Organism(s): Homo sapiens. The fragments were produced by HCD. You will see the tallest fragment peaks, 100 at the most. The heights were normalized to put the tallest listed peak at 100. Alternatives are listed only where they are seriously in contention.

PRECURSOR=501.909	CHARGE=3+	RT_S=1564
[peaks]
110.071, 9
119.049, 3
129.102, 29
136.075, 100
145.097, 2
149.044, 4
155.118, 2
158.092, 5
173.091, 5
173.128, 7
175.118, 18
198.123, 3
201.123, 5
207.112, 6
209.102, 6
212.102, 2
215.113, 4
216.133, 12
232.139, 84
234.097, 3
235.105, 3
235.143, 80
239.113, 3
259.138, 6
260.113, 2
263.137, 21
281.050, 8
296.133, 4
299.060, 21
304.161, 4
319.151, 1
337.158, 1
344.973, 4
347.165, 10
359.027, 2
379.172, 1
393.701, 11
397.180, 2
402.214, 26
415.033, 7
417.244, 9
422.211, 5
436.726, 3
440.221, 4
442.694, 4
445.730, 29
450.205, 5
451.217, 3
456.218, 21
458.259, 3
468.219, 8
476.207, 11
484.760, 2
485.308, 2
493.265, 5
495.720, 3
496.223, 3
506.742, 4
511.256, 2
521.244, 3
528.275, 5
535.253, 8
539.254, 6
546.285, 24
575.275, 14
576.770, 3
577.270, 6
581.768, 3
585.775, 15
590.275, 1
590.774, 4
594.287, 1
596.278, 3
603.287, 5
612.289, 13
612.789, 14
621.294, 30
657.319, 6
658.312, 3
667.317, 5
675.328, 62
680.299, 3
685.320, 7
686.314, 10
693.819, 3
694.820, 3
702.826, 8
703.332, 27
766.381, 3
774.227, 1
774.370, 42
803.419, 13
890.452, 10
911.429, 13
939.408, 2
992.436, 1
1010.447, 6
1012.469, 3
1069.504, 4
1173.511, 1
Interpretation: VYATGTHAQVEDGR (99%)
PTMs: none; From protein: Pyrroline-5-carboxylate reductase 1, mitochondrial (PYCR1, P32322); Taxon: Homo sapiens
Peaks accounted for: 136.075 (imm Y), 232.139 (y2), 235.143 (a2), 774.370 (y7), 621.294 (y12++), 703.332 (y6), 263.137 (b2), 456.218 (y8++), 175.118 (y1), 585.775 (y11++), 612.789 (y12-H2O++ 13C), 575.275 (y5), 612.289 (y12-H2O++), 911.429 (y8), 476.207 (y4), 686.314 (y6-NH3), 347.165 (y3), 110.071 (imm H), 535.253 (y10++), 702.826 (y13++), 685.320 (y6-H2O), 209.102 (internal-HA), 207.112 (internal-YA-CO), 158.092 (y1-NH3), 173.091 (internal-AT), 296.133 (internal-GTH), 1069.504 (y10), 506.742 (y9++), 215.113 (y2-NH3), 1012.469 (y9), 235.105 (internal-YA), 239.113 (internal-TH), 693.819 (y13-H2O++), 576.770 (y11-H2O++), 145.097 (internal-AT-CO), 397.180 (internal-TGTH), 337.158 (internal-HAQ), 379.172 (y7-NH3++)